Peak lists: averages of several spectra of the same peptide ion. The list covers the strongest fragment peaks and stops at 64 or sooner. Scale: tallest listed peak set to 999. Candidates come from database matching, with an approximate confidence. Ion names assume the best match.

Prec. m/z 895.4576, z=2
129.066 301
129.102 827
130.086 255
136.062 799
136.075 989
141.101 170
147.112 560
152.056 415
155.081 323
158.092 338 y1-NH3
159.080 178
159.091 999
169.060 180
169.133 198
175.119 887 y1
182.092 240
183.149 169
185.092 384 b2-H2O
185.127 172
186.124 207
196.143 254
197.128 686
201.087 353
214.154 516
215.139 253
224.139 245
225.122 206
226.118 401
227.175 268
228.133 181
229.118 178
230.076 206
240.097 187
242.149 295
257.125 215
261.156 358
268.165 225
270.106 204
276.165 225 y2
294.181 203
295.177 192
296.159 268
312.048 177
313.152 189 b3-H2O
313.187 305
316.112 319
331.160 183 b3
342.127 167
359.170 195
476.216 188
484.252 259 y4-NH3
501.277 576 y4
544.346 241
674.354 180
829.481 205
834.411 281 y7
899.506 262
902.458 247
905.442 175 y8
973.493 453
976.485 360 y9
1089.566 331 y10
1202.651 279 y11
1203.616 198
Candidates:
1) TTQQEILAAFGEPQTR (prob. 99%)
Mods: none
Monoisotopic mass: 1788.9006 Da
Matched intensity: 22%
Bonds covered: 9 of 15

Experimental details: The sample material stems from Escherichia coli. Fragmentation was done with HCD.